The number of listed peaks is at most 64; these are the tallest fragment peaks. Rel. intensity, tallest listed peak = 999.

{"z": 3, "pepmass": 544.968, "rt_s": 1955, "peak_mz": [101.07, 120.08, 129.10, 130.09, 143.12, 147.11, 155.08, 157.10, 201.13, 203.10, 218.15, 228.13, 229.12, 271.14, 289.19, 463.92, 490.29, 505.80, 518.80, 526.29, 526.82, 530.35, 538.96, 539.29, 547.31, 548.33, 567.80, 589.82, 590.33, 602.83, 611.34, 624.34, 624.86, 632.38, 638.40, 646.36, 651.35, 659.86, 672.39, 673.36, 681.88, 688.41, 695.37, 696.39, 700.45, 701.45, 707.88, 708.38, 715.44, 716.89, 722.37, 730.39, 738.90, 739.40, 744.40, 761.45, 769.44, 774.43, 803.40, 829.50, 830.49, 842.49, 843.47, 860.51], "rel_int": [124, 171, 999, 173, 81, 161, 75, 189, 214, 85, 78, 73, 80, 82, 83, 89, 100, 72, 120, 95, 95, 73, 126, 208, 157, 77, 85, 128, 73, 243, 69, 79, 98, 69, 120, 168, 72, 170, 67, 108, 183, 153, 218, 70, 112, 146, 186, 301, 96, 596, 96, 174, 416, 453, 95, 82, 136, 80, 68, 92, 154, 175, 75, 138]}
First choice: GVNALAEAVRVTLGPK with a calcium ion in place of two protons (+37.947 Da); the site is not settled
Estimated confidence: 40%
Alternatives: something else 60%
Peak assignments: 147.11 [y1], 589.82 [y11 2+], 646.36 [y12 2+], 681.88 [y13 2+], 738.90 [y14 2+], 157.10 [b2], 271.14 [b3], 695.37 [b14 2+], 130.09 [y1-NH3], 673.36 [y13-NH3 2+], 730.39 [y14-NH3 2+], 129.10 [a2], 538.96 [p-H2O 3+], 539.29 [p-NH3 3+], 739.40 [y14 2+ isotope]

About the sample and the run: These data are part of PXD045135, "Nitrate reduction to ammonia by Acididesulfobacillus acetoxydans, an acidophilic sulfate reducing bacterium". Source species: Acididesulfobacillus acetoxydans. Sample details: strain: DSM 29876; material: cells; medium: anoxic basal medium with glycerol and yeast extract; time: mid-exponential phase; treatment: sulfate as electron acceptor (20 mM sulfate). Proteins were subjected to digestion with trypsin. Instrument and fragmentation method: Orbitrap Exploris 480, HCD.